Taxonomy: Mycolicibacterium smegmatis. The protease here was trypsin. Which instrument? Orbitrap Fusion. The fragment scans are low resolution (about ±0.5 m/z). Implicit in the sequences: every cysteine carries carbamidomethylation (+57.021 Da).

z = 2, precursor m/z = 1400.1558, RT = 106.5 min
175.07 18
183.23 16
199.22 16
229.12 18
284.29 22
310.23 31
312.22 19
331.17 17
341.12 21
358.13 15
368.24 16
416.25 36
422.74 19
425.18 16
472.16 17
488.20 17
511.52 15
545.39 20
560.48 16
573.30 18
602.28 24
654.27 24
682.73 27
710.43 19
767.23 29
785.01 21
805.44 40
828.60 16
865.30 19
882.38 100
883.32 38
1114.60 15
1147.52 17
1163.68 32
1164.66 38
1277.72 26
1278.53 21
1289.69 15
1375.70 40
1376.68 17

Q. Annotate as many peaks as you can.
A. 175.07 -> y1 | 229.12 -> b2 | 416.25 -> y3 | 545.39 -> y4 | 573.30 -> b5 | 710.43 -> b6 | 767.23 -> b7 | 805.44 -> y6 | 865.30 -> b8-NH3 | 882.38 -> b8 | 883.32 -> b8 isotope | 1147.52 -> b11-NH3 | 1163.68 -> y9 | 1164.66 -> b11 | 1375.70 -> y11 | 1376.68 -> y11 isotope

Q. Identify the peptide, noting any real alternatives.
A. DLNDDHGDPANIFPDQMVFLEQLR, 0.99

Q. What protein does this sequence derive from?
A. Putative Rieske 2Fe-2S iron-sulfur protein MSMEG_6410/MSMEI_6242 (MSMEG_6410, A0R635), residues 236 to 259.

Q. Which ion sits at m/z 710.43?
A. Ion b6 is the peak at m/z 710.43: the first 6 residues (DLNDDH), charge 1+.